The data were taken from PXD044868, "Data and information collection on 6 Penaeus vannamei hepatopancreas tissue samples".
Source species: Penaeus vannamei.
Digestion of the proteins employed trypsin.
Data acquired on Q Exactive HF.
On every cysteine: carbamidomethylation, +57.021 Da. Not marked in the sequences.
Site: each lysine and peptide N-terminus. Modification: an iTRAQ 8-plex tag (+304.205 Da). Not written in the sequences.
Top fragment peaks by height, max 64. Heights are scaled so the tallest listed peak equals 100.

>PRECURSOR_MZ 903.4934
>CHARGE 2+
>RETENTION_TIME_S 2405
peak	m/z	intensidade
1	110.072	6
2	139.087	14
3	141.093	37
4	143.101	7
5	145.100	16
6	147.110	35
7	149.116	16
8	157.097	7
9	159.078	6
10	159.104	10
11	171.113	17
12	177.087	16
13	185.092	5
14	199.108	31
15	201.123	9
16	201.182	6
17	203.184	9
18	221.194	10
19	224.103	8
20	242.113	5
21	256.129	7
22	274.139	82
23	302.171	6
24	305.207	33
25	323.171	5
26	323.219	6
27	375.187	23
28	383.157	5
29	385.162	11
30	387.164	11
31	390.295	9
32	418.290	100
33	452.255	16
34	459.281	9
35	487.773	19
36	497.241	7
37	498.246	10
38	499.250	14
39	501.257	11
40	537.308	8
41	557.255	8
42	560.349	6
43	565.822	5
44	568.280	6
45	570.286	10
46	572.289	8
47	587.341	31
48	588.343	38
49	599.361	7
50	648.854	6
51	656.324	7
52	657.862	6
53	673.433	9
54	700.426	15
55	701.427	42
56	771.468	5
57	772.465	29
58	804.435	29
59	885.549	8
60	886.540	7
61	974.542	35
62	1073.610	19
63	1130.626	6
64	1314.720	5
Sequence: LPSSDVAVGTTVTPTG (prob. 99%)
Modifications: only the fixed ones; Elemental formula: C71[13C]7H132N19[15N]O28; Precursor error: -0.1 ppm; Share of listed intensity explained: 35%; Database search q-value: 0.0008; Stretches of unproven order: P2-D5, V6-A7, T10-V12, T15-G16
What each peak is: 418.290 = b(1)+; 274.139 = y(3)+; 974.542 = b(7)+; 804.435 = b(5)+; 375.187 = y(4)+; 1073.610 = b(8)+; 177.087 = y(2)+; 390.295 = a(1)+; 557.255 = internal-PSSDVA; 256.129 = y(3)-H2O+; 1130.626 = b(9)+; 302.171 = internal-TTV; 159.078 = y(2)-H2O+; 1314.720 = b(11)-H2O+